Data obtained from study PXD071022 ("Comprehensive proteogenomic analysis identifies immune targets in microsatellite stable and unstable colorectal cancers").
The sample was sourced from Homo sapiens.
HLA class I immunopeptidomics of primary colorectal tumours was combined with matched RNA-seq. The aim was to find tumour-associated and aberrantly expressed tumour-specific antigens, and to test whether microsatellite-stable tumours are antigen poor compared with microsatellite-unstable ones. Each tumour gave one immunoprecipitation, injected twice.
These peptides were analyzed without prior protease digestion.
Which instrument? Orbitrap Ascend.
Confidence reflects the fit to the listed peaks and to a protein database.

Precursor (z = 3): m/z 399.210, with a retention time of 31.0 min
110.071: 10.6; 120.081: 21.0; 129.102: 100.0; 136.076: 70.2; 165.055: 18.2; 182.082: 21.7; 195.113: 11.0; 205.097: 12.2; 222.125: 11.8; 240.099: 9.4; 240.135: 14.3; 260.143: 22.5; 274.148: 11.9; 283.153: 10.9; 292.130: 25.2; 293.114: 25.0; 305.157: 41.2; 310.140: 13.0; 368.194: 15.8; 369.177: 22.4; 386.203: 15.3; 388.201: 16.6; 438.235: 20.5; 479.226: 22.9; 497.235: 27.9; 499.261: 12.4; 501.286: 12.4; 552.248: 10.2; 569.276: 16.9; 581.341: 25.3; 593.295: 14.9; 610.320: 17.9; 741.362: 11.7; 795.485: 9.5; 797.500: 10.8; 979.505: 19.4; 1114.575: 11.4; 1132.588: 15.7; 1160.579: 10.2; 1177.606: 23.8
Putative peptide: QEKQLMKQY (very high)
Matched intensity: 45% | Bonds covered: 5 of 8 | From protein: Activating signal cointegrator 1 complex subunit 3 (ASCC3, Q8N3C0) | Protein's organism: Homo sapiens | Neutral mass: 1194.608 Da | Residues the ladder does not order: Q1-K3, Q4-L5
Peak labels: 136.076 = Imm-Y | 182.082 = y1 | 240.099 = b2-H2O | 292.130 = y2-H2O | 293.114 = y2-NH3 | 310.140 = y2 | 368.194 = b3-H2O | 369.177 = b3-NH3 | 386.203 = b3 | 388.201 = int(MKQ) | 438.235 = y3 | 497.235 = b4-NH3 | 499.261 = b8-NH3²⁺ | 501.286 = int(KQLM) | 552.248 = y4-NH3 | 569.276 = y4 | 610.320 = b5-NH3 | 741.362 = b6-NH3